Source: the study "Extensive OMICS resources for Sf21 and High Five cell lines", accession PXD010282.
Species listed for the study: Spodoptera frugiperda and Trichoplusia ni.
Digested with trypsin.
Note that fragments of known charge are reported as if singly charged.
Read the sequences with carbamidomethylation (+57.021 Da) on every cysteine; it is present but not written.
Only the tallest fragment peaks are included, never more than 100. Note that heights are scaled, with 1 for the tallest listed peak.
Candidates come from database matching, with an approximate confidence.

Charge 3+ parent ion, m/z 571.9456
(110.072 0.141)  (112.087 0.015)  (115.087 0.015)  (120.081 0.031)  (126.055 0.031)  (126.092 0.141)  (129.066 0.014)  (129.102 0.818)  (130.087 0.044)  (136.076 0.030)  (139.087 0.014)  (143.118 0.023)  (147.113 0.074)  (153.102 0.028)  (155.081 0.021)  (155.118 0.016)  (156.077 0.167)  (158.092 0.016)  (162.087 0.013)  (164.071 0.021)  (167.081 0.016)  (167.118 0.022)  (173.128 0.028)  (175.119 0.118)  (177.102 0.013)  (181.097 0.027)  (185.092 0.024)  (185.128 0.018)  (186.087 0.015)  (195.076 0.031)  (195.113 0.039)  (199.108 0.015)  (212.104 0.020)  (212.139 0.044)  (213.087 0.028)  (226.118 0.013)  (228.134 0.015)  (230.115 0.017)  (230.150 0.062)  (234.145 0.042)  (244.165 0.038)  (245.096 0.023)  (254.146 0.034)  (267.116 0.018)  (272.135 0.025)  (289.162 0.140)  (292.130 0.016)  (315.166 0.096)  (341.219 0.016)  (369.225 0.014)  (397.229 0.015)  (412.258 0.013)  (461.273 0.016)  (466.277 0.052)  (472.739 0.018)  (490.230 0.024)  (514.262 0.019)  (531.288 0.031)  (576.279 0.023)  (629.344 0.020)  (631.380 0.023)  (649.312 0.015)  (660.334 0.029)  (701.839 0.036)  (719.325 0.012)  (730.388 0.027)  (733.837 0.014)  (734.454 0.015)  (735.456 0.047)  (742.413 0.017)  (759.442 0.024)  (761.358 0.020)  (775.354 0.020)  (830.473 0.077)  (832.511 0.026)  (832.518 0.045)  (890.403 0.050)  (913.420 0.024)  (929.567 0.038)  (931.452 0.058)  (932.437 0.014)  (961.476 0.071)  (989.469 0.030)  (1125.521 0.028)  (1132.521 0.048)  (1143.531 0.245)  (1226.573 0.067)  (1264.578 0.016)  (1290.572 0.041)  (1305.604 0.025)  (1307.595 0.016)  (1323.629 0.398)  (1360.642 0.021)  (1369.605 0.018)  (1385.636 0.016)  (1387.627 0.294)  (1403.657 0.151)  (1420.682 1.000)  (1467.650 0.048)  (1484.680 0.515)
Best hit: TKPPM(ox)PDRDELENR (prob. 99%)
PTMs: oxidation on M5; Precursor error: -0.1 ppm; Matched intensity: 49%; Bonds covered: 10 of 13; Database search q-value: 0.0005; Neutral mass: 1712.815 Da; Residues the ladder does not order: T1-K2, P6-D7, L11-E12
Peaks accounted for:
  112.087 R-NH3 immonium
  158.092 y1-NH3
  175.119 y1
  212.139 b2-H2O
  230.150 b2
  272.135 y2-NH3
  289.162 y2
  514.262 y4-NH3
  531.288 y4
  660.334 y5
  733.837 y12-H2O^2
  761.358 b13-H2O^2
  775.354 y6
  931.452 y7
  1125.521 y9-H2O
  1143.531 y9
  1226.573 y10-CH4SO
  1290.572 y10
  1323.629 y11-CH4SO
  1369.605 y11-H2O
  1387.627 y11
  1420.682 y12-CH4SO
  1467.650 y12-NH3
  1484.680 y12